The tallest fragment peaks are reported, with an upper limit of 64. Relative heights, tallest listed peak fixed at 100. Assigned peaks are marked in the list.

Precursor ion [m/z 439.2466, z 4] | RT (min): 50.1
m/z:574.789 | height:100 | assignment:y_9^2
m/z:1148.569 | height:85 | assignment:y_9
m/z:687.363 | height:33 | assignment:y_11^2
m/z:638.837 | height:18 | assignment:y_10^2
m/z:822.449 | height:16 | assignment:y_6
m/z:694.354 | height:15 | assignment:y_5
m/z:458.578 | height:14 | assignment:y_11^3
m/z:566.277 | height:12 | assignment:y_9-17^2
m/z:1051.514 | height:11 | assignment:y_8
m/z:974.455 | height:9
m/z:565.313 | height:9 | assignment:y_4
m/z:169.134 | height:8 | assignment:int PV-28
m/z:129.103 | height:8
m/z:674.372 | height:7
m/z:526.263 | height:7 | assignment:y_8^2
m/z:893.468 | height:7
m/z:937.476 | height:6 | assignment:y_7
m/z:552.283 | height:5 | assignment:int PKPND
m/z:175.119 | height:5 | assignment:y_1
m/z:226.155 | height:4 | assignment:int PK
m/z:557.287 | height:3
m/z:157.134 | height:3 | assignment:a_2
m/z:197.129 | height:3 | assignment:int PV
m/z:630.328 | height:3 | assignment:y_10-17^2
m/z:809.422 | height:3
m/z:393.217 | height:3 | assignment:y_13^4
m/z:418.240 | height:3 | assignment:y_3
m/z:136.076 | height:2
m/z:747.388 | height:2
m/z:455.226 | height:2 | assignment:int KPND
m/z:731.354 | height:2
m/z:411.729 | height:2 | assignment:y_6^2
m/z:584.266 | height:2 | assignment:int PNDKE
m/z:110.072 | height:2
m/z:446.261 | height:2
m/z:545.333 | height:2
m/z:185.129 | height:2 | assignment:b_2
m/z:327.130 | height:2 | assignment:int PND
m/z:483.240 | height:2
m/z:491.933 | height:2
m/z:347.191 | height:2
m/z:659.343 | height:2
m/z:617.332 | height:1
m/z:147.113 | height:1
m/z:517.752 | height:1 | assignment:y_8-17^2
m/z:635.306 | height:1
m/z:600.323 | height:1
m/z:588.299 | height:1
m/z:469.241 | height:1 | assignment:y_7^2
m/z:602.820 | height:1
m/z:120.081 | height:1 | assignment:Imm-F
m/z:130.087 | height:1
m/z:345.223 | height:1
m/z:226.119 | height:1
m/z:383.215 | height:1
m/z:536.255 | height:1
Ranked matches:
1) LAPVPKPNDKEFKDR: 0.99
Mods: none; Molecular formula: C79H128N22O23; Precursor error: +2.9 ppm; Share of listed intensity explained: 84%; Cleavages seen: 11 of 14; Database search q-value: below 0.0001; Protein: Brf1p family coiled coil protein (BN1205_023200, B9PGI8); Residues the ladder does not order: L1-A2, P3-V4, K13-D14

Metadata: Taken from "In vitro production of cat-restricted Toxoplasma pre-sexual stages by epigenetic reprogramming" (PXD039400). The study's record names Homo sapiens and Toxoplasma gondii RH. The sample: strain: RH AP2XII-1 mAID / AP2XI-2 mAID; material: infected human foreskin fibroblast cells; genotype: AP2XII-1 and AP2XI-2 conditional double knockdown (auxin-inducible degron); treatment: indole-3-acetic acid (AP2 depletion); time: 48 h; medium: DMEM with 10% fetal bovine serum. The peptides come from proteins digested with trypsin. The spectra were recorded on Q Exactive HF.